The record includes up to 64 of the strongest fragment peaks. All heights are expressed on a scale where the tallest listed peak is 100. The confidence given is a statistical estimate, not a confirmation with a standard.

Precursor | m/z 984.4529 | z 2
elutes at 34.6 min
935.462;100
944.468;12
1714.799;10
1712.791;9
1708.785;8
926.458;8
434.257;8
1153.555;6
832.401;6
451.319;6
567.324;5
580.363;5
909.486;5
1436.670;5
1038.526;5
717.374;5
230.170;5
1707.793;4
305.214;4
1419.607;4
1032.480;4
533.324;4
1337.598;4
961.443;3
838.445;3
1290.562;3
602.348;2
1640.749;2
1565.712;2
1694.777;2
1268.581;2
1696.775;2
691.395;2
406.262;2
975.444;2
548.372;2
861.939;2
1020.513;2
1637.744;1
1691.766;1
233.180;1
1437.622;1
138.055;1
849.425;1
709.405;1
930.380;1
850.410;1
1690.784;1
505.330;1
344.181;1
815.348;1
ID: (+304.21)-EVS(+79.97)DDEAEEK(+304.21)E
Probability correct: 99%
Lower-ranked matches: none in contention
PTMs: a TMTpro tag on the N-terminus, phosphorylation on S3 and a TMTpro tag on K10 | Monoisotopic mass: 1966.8906 Da | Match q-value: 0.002 | Source protein: Heat shock protein HSP 90-alpha (HSP90AA1, P07900) | Location: 229-239 | Organism: Homo sapiens | Observed mass: 1966.891 Da | Order not fixed by the main ion series: K10-E11
Matched peaks: tag ion at 305.21, a1 at 406.26, b1 at 434.26, a2 at 505.33, b2 at 533.32, y2 at 580.36, b3-H3PO4 at 602.35, y3-H2O at 691.40, y3 at 709.41, b4-H3PO4 at 717.37, b4 at 815.35, b5-H3PO4 at 832.40, y4 at 838.45, b10-H3PO4(2+) at 861.94, y5 at 909.49, b5 at 930.38, p-H3PO4(2+) at 935.46, b6-H3PO4 at 961.44, p-H2O(2+) at 975.44, y6-H2O at 1020.51, b7-H3PO4 at 1032.48, y6 at 1038.53, y7 at 1153.56, y8 at 1268.58, b9-H3PO4 at 1290.56, y9-H3PO4 at 1337.60, y10-H3PO4 at 1436.67

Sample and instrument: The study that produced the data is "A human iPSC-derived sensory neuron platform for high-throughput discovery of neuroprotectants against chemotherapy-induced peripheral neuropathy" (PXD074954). The sample was prepared from Homo sapiens. Recorded for this sample: run type: fraction series; extract: Fe-NTA phosphopeptide enrichment; fraction: 5. Peptides were generated by digestion with trypsin. The instrument was Orbitrap Ascend, and the fragmentation method was HCD.